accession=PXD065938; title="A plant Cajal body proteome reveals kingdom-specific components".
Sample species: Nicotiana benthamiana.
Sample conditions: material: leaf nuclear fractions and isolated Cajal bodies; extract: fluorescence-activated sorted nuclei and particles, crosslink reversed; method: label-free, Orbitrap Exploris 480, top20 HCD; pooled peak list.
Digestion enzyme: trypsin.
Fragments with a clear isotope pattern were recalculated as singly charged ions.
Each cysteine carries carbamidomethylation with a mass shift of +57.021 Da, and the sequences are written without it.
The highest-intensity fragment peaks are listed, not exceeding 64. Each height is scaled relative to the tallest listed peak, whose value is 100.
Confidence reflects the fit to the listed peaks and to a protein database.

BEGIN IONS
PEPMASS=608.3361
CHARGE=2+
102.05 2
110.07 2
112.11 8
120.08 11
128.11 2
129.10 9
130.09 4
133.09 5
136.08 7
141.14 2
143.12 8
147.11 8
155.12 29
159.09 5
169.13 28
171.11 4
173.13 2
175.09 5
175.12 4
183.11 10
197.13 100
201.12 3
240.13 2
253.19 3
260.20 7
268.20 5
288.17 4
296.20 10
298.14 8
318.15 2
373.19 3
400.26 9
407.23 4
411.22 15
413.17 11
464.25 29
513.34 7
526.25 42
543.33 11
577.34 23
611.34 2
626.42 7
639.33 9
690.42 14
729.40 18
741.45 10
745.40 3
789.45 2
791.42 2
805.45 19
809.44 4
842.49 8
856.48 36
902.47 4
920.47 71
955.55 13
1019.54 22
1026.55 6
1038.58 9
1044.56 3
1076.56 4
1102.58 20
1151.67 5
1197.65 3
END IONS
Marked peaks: 147.11 y1, 260.20 y2, 407.23 y3, 464.25 y4, 577.34 y5, 690.42 y6, 805.45 y7, 920.47 y8, 1019.54 y9, 1076.56 y10, 197.13 b2, 296.20 b3, 411.22 b4, 526.25 b5, 639.33 b6, 809.44 b8, 129.10 y1-H2O, 130.09 y1-NH3, 400.26 y4-CH4SO, 513.34 y5-CH4SO, 626.42 y6-CH4SO, 741.45 y7-CH4SO, 856.48 y8-CH4SO, 902.47 y8-H2O, 955.55 y9-CH4SO, 791.42 b8-H2O, 112.11 a1, 169.13 a2, 268.20 a3, 611.34 a6, 143.12 int. LG-CO, 171.11 int. LG, 318.15 int. LGM[Oxidation]
Proposed peptide: [Delta:H(2)C(2)]-LGVDDLLGM[Oxidation]LK, 90%
Modified residues: an acetaldehyde adduct on the N-terminus and oxidation on M9
Monoisotopic mass: 1214.6581 Da
Share of listed intensity explained: 72%
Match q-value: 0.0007
From protein: Sister chromatid cohesion protein PDS5 homolog B isoform X1 (LOC104231552, A0A1U7WZM7)
Position in protein: 821-831
Order taken from the database: none